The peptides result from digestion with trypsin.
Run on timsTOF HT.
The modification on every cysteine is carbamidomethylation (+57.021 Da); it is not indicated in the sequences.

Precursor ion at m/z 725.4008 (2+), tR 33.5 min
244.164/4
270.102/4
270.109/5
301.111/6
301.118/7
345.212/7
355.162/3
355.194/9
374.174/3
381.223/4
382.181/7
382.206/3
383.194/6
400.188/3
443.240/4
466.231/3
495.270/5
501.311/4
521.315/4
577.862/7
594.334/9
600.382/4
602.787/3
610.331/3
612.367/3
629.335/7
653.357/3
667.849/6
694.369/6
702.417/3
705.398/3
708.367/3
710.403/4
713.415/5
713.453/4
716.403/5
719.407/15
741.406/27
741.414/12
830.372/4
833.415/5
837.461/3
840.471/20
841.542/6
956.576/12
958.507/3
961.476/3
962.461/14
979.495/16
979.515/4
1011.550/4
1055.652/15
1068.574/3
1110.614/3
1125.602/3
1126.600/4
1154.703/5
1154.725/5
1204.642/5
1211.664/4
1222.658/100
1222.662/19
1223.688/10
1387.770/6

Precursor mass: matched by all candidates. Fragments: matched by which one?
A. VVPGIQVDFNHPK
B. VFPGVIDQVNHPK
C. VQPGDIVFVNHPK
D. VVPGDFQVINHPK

Option C: VQPGDIVFVNHPK. Per candidate, the matched b and y ions number 3 for A, 4 for B, 11 for C and 3 for D.

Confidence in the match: almost certain
Assignments: 244.16 [y2], 270.11 [internal PGD], 381.22 [y3], 382.21 [b4], 383.19 [internal PGDI], 495.27 [y4], 594.33 [y5], 610.33 [b6], 716.40 [prec-H2O^2], 741.41 [y6], 840.47 [y7], 1068.57 [y9], 1125.60 [y10], 1126.60 [y10 M+1], 1204.64 [y11-H2O], 1222.66 [y11]